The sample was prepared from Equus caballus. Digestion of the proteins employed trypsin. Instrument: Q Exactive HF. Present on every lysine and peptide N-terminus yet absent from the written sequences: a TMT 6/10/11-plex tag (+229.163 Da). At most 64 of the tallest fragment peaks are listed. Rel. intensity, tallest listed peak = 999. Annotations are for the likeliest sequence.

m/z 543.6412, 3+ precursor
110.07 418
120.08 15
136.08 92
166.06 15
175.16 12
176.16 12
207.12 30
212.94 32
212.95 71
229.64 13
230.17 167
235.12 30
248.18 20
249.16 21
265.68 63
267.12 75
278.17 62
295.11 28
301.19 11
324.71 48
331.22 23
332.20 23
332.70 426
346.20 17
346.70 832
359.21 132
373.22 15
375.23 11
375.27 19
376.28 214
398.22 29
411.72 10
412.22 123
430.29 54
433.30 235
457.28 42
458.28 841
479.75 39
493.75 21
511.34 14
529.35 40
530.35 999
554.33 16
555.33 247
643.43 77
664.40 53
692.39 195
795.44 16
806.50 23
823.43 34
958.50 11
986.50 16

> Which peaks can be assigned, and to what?
imm H at 110.07, imm Y at 136.08, internal PH-CO at 207.12, cleaved tag at 230.17, internal PH at 235.12, y3^2+ at 265.68, internal MY-CO at 267.12, internal MY at 295.11, a1 at 331.22, b4^2+ at 346.70, b1 at 359.21, y1 at 376.28, b5^2+ at 412.22, a2 at 430.29, y2 at 433.30, b2 at 458.28, b6^2+ at 493.75, y3 at 530.35, b3 at 555.33, y4 at 643.43, a4 at 664.40, b4 at 692.39, a5 at 795.44, y5 at 806.50, b5 at 823.43, a6 at 958.50, b6 at 986.50

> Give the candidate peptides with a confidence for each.
EVPHMYIPGK (confidence 0.99)